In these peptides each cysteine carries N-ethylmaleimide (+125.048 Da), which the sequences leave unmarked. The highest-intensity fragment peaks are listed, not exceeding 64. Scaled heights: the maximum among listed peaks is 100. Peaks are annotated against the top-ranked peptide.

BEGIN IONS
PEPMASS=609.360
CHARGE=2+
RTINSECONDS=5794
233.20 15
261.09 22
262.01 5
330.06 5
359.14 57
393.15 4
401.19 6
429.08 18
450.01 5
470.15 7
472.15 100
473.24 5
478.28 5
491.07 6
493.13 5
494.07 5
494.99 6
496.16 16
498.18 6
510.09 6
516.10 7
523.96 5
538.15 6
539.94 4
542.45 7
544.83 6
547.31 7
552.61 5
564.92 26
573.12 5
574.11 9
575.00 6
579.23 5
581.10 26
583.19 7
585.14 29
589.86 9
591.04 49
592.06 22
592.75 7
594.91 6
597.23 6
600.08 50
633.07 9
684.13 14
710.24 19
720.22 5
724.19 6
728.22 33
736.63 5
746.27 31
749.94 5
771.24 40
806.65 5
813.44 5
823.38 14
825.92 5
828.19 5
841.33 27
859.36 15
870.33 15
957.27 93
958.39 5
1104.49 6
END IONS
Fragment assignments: 359.14 y3 +PDK | 472.15 y4 +L | 585.14 y5 +L | 684.13 y6 +V | 771.24 y7 +S | 870.33 y8 +V | 957.27 y9 +S | 1104.49 y10 +F | 552.61 y10++ | 261.09 b2 +IF | 633.07 b6 | 746.27 b7 +L | 859.36 b8 +L | 330.06 b3-H2O | 429.08 b4-H2O | 516.10 b5-H2O | 728.22 b7-H2O | 841.33 b8-H2O | 233.20 a2 | 600.08 p-H2O++ | 473.24 y4 isotope | 958.39 y9 isotope
Call: IFSVSVLLPDK - 0.99
Theoretical neutral mass: 1216.7067 Da
Bond coverage: 8 of 10
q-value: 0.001
Order not shown by the fragments: P9-K11

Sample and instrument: Proteolysis was carried out with trypsin. The peptide ions were fragmented by CID; the mass spectrometer was Orbitrap Fusion Lumos. Fragments were measured at unit resolution, so match them within 0.5 m/z.